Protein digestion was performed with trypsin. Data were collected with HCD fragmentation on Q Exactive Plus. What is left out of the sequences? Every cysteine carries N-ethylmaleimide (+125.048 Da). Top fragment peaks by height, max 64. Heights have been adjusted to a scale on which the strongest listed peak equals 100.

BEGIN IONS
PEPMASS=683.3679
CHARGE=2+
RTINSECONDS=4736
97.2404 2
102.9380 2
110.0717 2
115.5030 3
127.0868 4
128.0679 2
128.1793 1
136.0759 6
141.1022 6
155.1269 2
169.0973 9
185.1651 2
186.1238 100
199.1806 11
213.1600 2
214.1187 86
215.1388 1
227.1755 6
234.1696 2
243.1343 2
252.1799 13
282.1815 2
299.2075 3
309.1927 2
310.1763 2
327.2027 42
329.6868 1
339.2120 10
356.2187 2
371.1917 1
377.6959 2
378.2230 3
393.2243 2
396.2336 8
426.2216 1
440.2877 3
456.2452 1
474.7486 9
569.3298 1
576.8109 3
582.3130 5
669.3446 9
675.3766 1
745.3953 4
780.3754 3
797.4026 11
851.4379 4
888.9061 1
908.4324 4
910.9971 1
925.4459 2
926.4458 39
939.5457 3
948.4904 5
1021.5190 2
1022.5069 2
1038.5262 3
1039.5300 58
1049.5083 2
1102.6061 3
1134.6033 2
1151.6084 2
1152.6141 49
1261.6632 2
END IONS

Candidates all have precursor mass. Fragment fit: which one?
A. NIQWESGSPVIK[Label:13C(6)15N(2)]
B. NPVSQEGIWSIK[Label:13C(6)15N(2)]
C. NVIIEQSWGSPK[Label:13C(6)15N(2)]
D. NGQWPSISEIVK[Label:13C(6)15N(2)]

C, i.e. NVIIEQSWGSPK[Label:13C(6)15N(2)]. Ion types: b and y; matched: 1 for A, 2 for B, 15 for C and 1 for D.

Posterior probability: 99%
Peak assignments: y1 (155.1269), y2 (252.1799), y3 (339.2120), y4 (396.2336), y5 (582.3130), y6 (669.3446), y7 (797.4026), y8 (926.4458), y9 (1039.5300), y10 (1152.6141), y10^2+ (576.8109), b2 (214.1187), b3 (327.2027), b4 (440.2877), b5 (569.3298), y2-18 (234.1696), y4-18 (378.2230), y7-17 (780.3754), y8-18 (908.4324), y9-18 (1021.5190), y9-17 (1022.5069), y10-18 (1134.6033), b3-18 (309.1927), b3-17 (310.1763), a2 (186.1238), a3 (299.2075), int. VI-28 (185.1651), int. II-28 (199.1806), int. VI (213.1600), int. IE-28 (215.1388), int. II (227.1755), int. IE (243.1343), int. IIE (356.2187), int. IEQ (371.1917)